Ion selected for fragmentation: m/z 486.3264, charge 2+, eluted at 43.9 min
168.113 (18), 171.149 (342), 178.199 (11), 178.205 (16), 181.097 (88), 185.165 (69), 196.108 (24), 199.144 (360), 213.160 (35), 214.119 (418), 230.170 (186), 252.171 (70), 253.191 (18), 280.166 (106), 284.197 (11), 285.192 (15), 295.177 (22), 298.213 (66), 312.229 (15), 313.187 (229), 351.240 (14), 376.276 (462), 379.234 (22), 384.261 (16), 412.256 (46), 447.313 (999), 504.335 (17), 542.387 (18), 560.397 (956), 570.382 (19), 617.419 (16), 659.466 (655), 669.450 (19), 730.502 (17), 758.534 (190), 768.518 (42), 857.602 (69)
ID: GLALGIAK[TMT6plex]
Chance of being right: 0.98
Alternative assignments: n/a
Modified residues: a TMT 6/10/11-plex tag on K8
Precursor mass error: +0.5 ppm
Intensity explained: 49%
Cleavages seen: 5 of 7
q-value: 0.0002
Observed mass: 970.638 Da
Annotation: {"cleaved tag": 230.170, "int LGI": 284.197, "int LAL": 298.213, "y1": 376.276, "a5": 384.261, "b5": 412.256, "y2": 447.313, "y3-H2O": 542.387, "y3": 560.397, "y4": 617.419, "y5": 730.502}

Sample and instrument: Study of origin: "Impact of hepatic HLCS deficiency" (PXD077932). The analysed material came from Mus musculus. The peptides result from digestion with trypsin. Instrument: Orbitrap Fusion Lumos (fragmentation by HCD).